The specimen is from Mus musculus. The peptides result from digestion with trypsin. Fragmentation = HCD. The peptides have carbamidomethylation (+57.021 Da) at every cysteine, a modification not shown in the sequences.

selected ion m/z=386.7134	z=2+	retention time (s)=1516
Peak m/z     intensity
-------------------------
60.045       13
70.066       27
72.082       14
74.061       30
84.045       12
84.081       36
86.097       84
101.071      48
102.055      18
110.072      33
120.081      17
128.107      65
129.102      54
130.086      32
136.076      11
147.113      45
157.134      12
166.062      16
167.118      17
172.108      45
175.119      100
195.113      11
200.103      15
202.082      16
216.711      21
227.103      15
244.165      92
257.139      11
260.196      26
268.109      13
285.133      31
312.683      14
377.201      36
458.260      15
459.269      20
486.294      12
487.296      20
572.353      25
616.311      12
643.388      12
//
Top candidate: NSIVDPK (prob. 0.99)
Formula: C33H57N9O12 | Explained intensity: 37% | Neutral mass: 771.412 Da
Interpreted peaks: 147.113 y1, 244.165 y2, 458.260 y4, 202.082 b2, 129.102 y1-H2O, 130.086 y1-NH3, 60.045 immonium S, 70.066 immonium P, 72.082 immonium V, 84.081 immonium K-NH3, 86.097 immonium L/I